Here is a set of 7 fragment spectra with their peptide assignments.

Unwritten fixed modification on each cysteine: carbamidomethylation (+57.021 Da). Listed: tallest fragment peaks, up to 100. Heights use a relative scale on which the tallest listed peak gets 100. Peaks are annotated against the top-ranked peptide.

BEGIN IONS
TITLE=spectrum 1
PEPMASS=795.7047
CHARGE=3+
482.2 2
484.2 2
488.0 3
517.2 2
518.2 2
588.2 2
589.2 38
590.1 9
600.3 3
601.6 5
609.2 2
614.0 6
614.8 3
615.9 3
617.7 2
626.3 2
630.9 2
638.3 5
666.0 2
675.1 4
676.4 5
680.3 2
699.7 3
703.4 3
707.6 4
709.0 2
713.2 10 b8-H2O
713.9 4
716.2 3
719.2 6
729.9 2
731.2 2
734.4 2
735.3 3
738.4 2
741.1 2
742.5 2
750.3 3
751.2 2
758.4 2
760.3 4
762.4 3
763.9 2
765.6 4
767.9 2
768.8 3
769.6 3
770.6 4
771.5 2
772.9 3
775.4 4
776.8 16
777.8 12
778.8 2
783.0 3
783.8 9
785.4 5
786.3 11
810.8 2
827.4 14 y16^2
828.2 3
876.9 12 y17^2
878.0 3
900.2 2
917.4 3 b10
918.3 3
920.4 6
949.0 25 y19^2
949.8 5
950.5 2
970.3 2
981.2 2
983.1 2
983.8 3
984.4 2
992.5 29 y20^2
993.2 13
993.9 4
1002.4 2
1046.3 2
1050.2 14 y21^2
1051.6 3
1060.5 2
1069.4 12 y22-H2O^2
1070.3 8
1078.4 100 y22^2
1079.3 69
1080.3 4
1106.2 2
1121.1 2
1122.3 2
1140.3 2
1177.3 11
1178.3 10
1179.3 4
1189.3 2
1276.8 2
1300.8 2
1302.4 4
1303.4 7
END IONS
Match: DIGDSGSVDAAAVQQESGIHDGQK via the M+1 peak [high]
PTMs: none
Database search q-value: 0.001

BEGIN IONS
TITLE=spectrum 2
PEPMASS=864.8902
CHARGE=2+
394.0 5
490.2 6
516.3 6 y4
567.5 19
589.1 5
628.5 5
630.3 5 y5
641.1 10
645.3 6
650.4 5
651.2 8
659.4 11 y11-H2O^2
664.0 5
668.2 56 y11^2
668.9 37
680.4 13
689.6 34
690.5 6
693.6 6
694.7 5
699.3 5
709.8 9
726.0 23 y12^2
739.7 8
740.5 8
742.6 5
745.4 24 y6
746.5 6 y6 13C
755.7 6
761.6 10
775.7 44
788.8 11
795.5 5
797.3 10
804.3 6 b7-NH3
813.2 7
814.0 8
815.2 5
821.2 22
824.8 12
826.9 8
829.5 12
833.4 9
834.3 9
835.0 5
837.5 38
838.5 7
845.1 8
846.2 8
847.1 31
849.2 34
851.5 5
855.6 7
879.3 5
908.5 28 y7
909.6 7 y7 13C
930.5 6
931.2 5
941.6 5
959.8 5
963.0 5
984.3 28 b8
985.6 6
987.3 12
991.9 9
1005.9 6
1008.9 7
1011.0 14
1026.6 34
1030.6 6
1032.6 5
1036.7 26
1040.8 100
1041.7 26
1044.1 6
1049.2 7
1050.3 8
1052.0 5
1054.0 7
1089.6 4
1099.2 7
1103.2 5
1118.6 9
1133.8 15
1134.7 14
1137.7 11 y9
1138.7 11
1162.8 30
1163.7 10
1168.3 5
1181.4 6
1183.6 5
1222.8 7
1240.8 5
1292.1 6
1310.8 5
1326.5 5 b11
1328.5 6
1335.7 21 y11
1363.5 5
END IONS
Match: DYDPTTQYN[+0.9840]NLLDR [high]; or DYDPTTQYNN[+0.9840]LLDR [very low]
PTMs: deamidation on N9
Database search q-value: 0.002

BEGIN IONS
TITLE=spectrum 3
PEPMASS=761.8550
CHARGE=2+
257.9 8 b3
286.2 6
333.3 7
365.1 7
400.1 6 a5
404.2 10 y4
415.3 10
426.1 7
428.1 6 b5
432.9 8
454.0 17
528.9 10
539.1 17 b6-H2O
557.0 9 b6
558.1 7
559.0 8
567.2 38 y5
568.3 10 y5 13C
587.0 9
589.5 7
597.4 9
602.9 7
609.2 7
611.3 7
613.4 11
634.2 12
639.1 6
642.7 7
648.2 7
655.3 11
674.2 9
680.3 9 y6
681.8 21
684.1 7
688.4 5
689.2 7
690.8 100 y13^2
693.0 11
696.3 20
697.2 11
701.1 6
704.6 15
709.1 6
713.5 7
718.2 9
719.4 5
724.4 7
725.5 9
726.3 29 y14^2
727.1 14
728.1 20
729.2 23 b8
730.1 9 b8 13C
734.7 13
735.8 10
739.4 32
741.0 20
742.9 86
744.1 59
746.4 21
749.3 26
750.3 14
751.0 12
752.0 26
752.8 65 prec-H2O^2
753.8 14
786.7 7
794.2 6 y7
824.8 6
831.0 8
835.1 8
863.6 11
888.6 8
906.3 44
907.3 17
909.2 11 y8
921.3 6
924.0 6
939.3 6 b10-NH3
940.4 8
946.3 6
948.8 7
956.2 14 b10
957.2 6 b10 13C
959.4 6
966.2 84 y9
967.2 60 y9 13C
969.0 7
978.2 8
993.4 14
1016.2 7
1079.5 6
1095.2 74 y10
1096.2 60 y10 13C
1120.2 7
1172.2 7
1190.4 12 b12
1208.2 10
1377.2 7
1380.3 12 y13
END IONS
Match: AAN[+0.9840]GLEGDNIYAGEK [high]
PTMs: deamidation on N3
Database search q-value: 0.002

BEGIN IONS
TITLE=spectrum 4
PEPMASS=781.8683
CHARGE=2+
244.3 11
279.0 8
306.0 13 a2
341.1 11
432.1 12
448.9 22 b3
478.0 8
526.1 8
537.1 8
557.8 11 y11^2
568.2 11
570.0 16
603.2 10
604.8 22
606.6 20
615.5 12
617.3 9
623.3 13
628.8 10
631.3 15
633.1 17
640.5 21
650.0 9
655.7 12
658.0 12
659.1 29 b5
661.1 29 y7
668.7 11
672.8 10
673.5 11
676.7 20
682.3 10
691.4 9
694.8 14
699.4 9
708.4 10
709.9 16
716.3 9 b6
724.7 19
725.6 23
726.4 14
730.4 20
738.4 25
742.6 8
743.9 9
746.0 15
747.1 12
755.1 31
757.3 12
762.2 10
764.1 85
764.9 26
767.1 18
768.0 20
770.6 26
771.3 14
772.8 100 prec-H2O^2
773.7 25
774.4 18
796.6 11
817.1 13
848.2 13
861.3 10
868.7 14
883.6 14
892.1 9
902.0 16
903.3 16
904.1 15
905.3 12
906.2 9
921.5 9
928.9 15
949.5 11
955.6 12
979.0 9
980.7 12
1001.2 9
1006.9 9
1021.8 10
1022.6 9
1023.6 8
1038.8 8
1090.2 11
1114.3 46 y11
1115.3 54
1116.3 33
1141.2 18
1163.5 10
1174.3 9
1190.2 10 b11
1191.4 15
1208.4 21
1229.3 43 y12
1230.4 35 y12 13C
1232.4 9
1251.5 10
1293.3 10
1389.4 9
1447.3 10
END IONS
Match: WFDPLGWGSGSPEK [high]
PTMs: none
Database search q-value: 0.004

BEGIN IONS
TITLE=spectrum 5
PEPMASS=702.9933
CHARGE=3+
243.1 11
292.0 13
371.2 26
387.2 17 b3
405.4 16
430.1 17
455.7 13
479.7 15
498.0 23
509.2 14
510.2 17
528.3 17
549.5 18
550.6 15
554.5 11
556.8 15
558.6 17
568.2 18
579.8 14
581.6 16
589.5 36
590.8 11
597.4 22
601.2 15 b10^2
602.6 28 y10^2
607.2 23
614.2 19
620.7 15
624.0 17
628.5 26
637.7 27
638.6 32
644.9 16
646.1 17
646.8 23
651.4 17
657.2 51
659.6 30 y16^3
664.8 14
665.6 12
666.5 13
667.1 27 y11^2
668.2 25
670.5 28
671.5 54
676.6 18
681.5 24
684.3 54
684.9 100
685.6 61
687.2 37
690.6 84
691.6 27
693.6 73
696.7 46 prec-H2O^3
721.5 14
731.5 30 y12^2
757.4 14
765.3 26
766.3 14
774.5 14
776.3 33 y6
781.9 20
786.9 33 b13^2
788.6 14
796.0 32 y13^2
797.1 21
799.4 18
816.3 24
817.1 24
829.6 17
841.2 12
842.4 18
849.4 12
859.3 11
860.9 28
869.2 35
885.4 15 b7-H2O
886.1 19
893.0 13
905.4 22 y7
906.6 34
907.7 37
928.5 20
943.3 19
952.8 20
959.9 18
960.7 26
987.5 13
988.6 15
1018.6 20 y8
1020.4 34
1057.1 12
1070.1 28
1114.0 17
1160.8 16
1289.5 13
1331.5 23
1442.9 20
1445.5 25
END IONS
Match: EEKEEEEGKLEEIEEEK via the M+1 peak [very high]
PTMs: none
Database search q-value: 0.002

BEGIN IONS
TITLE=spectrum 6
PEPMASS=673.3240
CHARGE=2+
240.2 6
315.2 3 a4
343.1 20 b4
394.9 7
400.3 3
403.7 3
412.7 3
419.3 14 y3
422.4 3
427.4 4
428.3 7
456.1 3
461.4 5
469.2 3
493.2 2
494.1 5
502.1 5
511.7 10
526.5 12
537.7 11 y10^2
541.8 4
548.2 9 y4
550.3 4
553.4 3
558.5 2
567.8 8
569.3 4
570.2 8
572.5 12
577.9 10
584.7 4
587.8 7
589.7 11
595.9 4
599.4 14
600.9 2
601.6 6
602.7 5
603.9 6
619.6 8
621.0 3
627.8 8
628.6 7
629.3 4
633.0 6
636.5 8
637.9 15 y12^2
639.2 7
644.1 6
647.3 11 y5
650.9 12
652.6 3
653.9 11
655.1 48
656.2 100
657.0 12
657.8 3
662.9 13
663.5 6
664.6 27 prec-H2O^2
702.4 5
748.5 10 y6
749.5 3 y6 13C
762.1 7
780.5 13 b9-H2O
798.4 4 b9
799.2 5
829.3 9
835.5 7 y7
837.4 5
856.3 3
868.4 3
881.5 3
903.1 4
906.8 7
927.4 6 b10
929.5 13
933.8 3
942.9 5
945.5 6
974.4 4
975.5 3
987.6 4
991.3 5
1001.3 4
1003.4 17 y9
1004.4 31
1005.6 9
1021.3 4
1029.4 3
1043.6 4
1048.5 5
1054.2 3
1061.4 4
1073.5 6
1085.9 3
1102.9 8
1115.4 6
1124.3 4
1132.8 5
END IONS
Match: AAEAPASTVEM[+15.9949]PR [very high]
PTMs: oxidation on M11
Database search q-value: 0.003

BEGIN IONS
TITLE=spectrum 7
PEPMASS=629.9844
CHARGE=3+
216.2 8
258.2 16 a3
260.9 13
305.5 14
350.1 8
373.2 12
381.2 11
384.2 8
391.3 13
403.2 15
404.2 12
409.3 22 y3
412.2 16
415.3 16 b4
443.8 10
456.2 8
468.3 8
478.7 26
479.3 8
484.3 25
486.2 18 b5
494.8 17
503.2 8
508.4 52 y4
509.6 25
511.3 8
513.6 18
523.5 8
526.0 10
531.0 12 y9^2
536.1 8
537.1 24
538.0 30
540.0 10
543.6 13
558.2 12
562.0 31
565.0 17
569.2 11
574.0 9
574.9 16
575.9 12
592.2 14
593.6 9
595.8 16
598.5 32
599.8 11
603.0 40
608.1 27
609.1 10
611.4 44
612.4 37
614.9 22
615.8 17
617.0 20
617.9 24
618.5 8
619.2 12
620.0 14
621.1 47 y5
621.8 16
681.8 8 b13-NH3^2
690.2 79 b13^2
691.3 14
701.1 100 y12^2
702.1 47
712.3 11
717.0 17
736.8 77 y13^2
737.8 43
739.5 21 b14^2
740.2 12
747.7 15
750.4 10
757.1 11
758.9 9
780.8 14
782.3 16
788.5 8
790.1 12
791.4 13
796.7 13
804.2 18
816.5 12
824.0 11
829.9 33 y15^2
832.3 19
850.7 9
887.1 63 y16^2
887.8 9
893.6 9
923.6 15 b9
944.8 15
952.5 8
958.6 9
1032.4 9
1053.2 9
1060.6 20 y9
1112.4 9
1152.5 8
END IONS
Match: IDGEAPDKPLDNIVM[+15.9949]SR via the M+2 peak [very high]
PTMs: oxidation on M15

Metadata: Source species: Ceratopteris richardii. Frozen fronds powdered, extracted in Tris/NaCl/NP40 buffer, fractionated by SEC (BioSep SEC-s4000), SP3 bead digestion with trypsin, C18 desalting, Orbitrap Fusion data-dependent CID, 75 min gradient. Enzymatic digestion was performed using trypsin. Data acquired on Orbitrap Fusion. Expect fragment mass errors of up to 0.5 m/z.